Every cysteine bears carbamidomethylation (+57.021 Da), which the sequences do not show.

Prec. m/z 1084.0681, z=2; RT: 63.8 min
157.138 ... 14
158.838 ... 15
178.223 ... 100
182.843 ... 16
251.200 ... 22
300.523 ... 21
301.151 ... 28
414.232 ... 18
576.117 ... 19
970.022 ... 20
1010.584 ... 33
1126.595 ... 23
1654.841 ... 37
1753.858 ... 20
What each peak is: y7+ = 1010.584 | y12+ = 1654.841 | b3+ = 301.151 | b4+ = 414.232
Call: TQAIVCQQLDLTHLK[GG]ER
How sure: good
Intensity explained: 30%
Protein: ATP-binding cassette sub-family E member 1 (ABCE1, P61221)
Location: 196-212
Species: Homo sapiens
Precursor neutral mass: 2166.122 Da
Order taken from the database: T1-A3, C6-D10, L11-R17

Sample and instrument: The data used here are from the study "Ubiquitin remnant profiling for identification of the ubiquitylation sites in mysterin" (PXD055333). This sample is of Homo sapiens origin. Sample details: strain: HEK293T; material: cells; genotype: mysterin RZ finger mutant (H4509A) overexpression; extract: K-ε-GG ubiquitin remnant peptide enrichment. Protein cleavage by trypsin. Acquisition: HCD on Orbitrap Fusion Lumos.